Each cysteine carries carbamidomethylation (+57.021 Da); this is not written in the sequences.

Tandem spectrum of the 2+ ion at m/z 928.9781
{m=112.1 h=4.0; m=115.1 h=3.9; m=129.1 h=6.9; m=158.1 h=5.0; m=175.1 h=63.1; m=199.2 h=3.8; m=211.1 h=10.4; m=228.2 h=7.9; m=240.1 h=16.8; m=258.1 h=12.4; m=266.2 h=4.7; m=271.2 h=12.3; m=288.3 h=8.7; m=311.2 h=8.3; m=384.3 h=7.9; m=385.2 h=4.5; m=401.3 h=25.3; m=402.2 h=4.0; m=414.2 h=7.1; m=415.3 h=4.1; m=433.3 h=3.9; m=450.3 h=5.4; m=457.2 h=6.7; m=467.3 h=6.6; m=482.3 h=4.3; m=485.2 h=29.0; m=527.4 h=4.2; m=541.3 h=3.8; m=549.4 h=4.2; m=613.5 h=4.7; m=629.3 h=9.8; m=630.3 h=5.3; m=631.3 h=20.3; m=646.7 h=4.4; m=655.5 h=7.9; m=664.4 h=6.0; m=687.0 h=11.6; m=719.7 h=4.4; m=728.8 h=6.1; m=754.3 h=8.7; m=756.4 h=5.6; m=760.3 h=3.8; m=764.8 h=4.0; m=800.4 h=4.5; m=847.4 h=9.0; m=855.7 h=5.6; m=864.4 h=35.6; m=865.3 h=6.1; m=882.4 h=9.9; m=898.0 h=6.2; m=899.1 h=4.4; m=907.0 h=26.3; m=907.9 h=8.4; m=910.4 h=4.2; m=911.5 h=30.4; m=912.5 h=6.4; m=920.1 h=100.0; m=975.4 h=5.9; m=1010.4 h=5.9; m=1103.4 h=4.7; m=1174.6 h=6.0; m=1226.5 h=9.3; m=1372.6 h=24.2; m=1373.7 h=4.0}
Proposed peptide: EQARPTAQQSETELLR
Assignment confidence: firm, 99%
PTMs: none; Calculated mass: 1855.9388 Da; Error: +1.5 ppm; Intensity explained: 68%; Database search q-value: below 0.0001; Order not shown by the fragments: E1-Q2, P5-T6, T12-E13
Peak assignments: 920.1 is parent-H2O++, 175.1 is y1+, 864.4 is y15++ or b8-H2O+, 485.2 is b4+, 401.3 is y3+, 1372.6 is y12+, 631.3 is y5+, 240.1 is b2-H2O+, 258.1 is b2+, 271.2 is y2-NH3+, 687.0 is y12++, 882.4 is b8+, 629.3 is y11-H2O++, 1226.5 is b11+, 847.4 is y7+, 288.3 is y2+, 754.3 is b7+, 311.2 is b3-H2O+, 384.3 is y3-NH3+, 457.2 is a4+, 467.3 is b4-H2O+, 1174.6 is y10+, 1010.4 is b9+, 975.4 is y8+, 158.1 is y1-NH3+, 1103.4 is y9+, 800.4 is y14++, 764.8 is y13++, 1373.7 is y12+ isotope, 402.2 is y3+ isotope, 760.3 is y6+

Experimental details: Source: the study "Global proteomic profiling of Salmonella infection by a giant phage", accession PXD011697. The sample was sourced from Salmonella phage SPN3US. Recorded for this sample: material: cells; medium: M9CA medium with glucose. Digestion enzyme: trypsin. Instrument for these spectra: Orbitrap Fusion Lumos. Fragment m/z values are accurate only to about 0.5.